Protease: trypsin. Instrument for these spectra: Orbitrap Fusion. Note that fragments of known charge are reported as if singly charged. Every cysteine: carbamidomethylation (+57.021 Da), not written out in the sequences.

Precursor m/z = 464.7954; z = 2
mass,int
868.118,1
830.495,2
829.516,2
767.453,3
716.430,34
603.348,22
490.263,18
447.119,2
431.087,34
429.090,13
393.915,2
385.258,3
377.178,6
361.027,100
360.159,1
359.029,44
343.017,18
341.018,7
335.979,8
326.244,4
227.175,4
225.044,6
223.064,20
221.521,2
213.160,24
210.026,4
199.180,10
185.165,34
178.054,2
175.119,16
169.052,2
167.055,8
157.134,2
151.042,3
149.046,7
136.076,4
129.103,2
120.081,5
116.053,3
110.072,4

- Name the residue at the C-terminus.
  Arginine (R)

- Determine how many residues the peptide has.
  A total of 8 residues.

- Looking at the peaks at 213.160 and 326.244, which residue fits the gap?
  For a gap of 113.084, the match is leucine or isoleucine (L/I), with residue mass 113.084.

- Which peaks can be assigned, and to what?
  175.119  y1 +R
377.178  y3 +SD
490.263  y4 +L
603.348  y5 +I
716.430  y6 +L
829.516  y7 +L
213.160  b2 +VL
326.244  b3 +L
185.165  a2

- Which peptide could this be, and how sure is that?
  1) VLLILSDR [0.95]

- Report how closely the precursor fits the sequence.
  Calc. m/z 464.7949, error +1.0 ppm.

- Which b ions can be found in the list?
  b2 and b3.